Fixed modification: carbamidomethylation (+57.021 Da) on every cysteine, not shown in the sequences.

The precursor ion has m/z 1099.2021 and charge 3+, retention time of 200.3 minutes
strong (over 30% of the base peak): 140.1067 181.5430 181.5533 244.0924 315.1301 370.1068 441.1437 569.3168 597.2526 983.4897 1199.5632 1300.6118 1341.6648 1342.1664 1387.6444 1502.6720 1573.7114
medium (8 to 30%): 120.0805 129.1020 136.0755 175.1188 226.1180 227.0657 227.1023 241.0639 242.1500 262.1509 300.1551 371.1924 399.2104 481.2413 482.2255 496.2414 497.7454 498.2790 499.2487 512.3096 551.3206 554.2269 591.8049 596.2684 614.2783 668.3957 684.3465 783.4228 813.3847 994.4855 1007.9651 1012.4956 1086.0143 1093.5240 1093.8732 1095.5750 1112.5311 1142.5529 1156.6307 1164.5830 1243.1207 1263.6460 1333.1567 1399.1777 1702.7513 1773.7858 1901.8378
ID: QDAK(prop)DPTSLLGVLQAEADSTSEGLEDAVHSR - 90%
Modified residues: propionylation on K4 | Intensity explained: 69% | Species: Homo sapiens | Precursor neutral mass: 3294.584 Da | Order not shown by the fragments: Q1-D2, P6-L9, G23-L24
Fragment annotation: y1 +R (175.1188); y2 +S (262.1509); y3 +H (399.2104); y4 +V (498.2790); y5 +A (569.3168); y6 +D (684.3465); y7 +E (813.3847); y9 +GL (983.4897); y10 +E (1112.5311); y11 +S (1199.5632); y12 +T (1300.6118); y13 +S (1387.6444); y14 +D (1502.6720); y15 +A (1573.7114); y16 +E (1702.7513); y17 +A (1773.7858); y18 +Q (1901.8378); y19++ +L (1007.9651); y21++ +GV (1086.0143); y22++ +L (1142.5529); y26++ (1341.6648); y27++ +D (1399.1777); b2 +QD (244.0924); b3 +A (315.1301); b4 +K(prop) (499.2487); b5 +D (614.2783); b9 (1012.4956); b11++ +LG (591.8049); y26-NH3++ (1333.1567); b2-NH3 (227.0657); b4-H2O (481.2413); b4-NH3 (482.2255); b5-H2O (596.2684); b5-NH3 (597.2526); b9-H2O (994.4855); b9-H2O++ (497.7454); b11-H2O (1164.5830); precursor-NH3+++ (1093.5240); int(LQ) (242.1500); int(K(prop)D) (300.1551); int(DAK(prop)) (371.1924); int(PTSLL) (512.3096); y26++ isotope (1342.1664)

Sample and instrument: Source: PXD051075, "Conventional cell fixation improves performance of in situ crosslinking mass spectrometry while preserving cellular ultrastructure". The study covers Escherichia coli and Homo sapiens. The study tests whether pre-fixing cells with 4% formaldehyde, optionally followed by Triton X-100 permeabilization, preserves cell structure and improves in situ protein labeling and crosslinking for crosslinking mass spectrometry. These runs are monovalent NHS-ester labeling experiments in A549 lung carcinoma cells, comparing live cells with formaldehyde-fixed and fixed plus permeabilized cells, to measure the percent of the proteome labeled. Experimental condition: strain: A549; material: cells; treatment: 4% formaldehyde fixation; dose: 1 mM labeling reagent; time: 30 min labeling; medium: Ham's F-12K with 10% FBS. Proteolytic enzyme: trypsin. Acquisition: HCD on Orbitrap Eclipse.